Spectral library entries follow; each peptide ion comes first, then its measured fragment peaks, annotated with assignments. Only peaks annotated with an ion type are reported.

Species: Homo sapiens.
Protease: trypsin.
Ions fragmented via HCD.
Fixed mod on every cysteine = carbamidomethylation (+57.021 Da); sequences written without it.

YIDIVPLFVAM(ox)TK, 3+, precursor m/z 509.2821
> 120.081|100% [imm(F)]
> 129.102|8% [y1-H2O]
> 136.076|49% [imm(Y)]
> 147.113|7% [y1]
> 171.112|5% [internal-VA]
> 183.149|30% [internal-PL-CO]
> 201.123|28% [internal-ID-CO]
> 211.144|22% [internal-PL]
> 219.150|16% [internal-FV-CO]
> 229.119|25% [internal-ID]
> 230.150|6% [y2-H2O]
> 247.144|7% [internal-FV]
> 248.161|18% [y2]
> 249.160|56% [a2]
> 277.155|17% [b2]
> 318.181|6% [internal-FVA]
> 328.186|19% [internal-DIV]
> 331.197|13% [y3-CH4SO]
> 342.204|9% [internal-IDI]
> 358.211|9% [internal-PLF]
> 392.181|75% [b3]
> 395.196|18% [y3]
> 402.235|34% [y4-CH4SO]
> 441.271|8% [internal-IDIV]
> 461.757|19% [y8 2+]
> 466.234|84% [y4]
> 477.271|23% [a4]
> 501.303|35% [y5-CH4SO]
> 505.266|45% [b4]
> 565.301|76% [y5]
> 576.337|14% [a5]
> 604.334|41% [b5]
> 648.372|54% [y6-CH4SO]
> 673.393|6% [a6]
> 701.388|12% [b6]
> 712.370|89% [y6]
> 761.458|8% [y7-CH4SO]
> 825.452|13% [y7]
> 858.512|17% [y8-CH4SO]
> 922.504|21% [y8]
Assignment confidence: firm, 99%

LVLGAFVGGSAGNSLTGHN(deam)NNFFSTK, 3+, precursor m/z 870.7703
> 120.081|38% [imm(F)]
> 129.103|13% [y1-H2O]
> 171.113|18% [internal-LG]
> 185.165|100% [a2]
> 202.082|10% [internal-NS]
> 213.160|93% [b2]
> 219.114|10% [internal-AF]
> 219.150|16% [internal-FV-CO]
> 242.150|48% [internal-LGA]
> 247.145|12% [internal-FV]
> 248.160|21% [y2]
> 270.182|9% [internal-VLG]
> 276.134|43% [internal-GAF]
> 335.192|37% [y3]
> 341.217|24% [internal-VLGA]
> 375.203|27% [internal-GAFV]
> 389.218|29% [internal-LGAF]
> 426.309|11% [a5]
> 454.305|15% [b5]
> 482.261|25% [y4]
> 629.336|13% [y5]
> 743.377|11% [y6]
> 857.415|40% [y7]
> 927.435|14% [y18 2+]
> 947.437|14% [y19-NH3 2+]
> 955.941|31% [y19 2+]
> 972.436|28% [y8]
> 1005.483|16% [y20 2+]
> 1166.525|35% [y10]
> 1267.565|19% [y11]
> 1380.675|9% [y12]
> 1381.678|10% [y12 13C]
Assignment confidence: good, 90%
Other contenders: LVLGAFVGGSAGNSLTGHNN(deam)NFFSTK (speculative, 5%)

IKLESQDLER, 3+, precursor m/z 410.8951
> 175.119|23% [y1]
> 209.127|7% [y3 2+]
> 215.140|10% [internal-LE-CO]
> 216.098|3% [internal-SQ]
> 242.186|16% [b2]
> 243.134|13% [internal-LE]
> 266.641|4% [y4 2+]
> 286.151|3% [y2-H2O]
> 286.180|2% [b5 2+]
> 287.135|3% [y2-NH3]
> 304.162|47% [y2]
> 321.665|8% [y5-H2O 2+]
> 331.126|4% [internal-SQD]
> 341.201|5% [b6-H2O 2+]
> 350.206|4% [b6 2+]
> 353.220|4% [internal-KLE-H2O]
> 355.273|4% [b3]
> 365.672|10% [y6-NH3 2+]
> 371.231|5% [internal-KLE]
> 374.186|4% [y6 2+]
> 404.892|4% [p-H2O 3+]
> 405.221|17% [p-NH3 3+]
> 407.719|10% [b7 2+]
> 417.246|58% [y3]
> 484.314|9% [b4]
> 514.263|4% [y4-H2O]
> 532.273|100% [y4]
> 550.293|8% [y9-H2O 2+]
> 550.785|38% [y9-NH3 2+]
> 553.334|3% [b5-H2O]
> 559.297|59% [y9 2+]
> 571.350|6% [b5]
> 643.305|18% [y5-NH3]
> 660.330|8% [y5]
> 730.337|5% [y6-NH3]
> 747.366|10% [y6]
> 814.432|14% [b7]
> 859.383|3% [y7-NH3]
> 876.401|6% [y7]
Assignment confidence: firm, 99%